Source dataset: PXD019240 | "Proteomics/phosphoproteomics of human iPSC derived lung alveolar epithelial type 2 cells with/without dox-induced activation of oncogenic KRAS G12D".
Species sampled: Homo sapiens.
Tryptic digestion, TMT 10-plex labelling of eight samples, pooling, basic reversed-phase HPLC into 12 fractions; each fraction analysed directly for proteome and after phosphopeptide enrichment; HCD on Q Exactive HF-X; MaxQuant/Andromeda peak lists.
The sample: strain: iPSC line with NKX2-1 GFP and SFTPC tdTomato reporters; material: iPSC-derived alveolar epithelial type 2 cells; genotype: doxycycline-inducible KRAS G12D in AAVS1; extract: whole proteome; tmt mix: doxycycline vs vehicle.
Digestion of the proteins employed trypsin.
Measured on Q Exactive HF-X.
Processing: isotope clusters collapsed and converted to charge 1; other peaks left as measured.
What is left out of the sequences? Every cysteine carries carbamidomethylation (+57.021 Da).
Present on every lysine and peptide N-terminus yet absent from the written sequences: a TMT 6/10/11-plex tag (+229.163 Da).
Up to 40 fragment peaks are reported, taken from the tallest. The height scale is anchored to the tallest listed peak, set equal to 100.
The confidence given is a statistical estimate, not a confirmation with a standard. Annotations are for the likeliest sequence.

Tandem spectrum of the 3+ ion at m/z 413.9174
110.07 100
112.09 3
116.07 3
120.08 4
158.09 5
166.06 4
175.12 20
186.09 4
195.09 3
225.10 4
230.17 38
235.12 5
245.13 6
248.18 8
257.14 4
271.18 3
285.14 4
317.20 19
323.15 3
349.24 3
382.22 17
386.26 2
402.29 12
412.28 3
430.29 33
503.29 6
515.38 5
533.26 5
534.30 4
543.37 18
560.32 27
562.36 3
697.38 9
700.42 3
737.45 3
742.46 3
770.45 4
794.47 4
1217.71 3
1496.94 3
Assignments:
mz,ion
175.12,y1 +R
503.29,y5
560.32,y6 +G
697.38,y7 +H
317.20,b1 +S
430.29,b2 +I
543.37,b3 +I
737.45,b5 +HG
794.47,b6 +G
158.09,y1-NH3
245.13,y2-NH3
412.28,b2-H2O
402.29,a2
515.38,a3
186.09,internal GGA
195.09,internal HG
323.15,internal HGGA
110.07,Imm-H
112.09,Imm-R-NH3
230.17,whole tag
Hits:
1. SIIHGGAISR (99%)
Elemental formula: C51[13C]4H95N16[15N]O15
Precursor mass error: +0.5 ppm
Intensity explained: 78%
Bond coverage: 7 of 9
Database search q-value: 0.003
From protein: Multiple PDZ domain protein (MPDZ, O75970)
Measured neutral mass: 1238.730 Da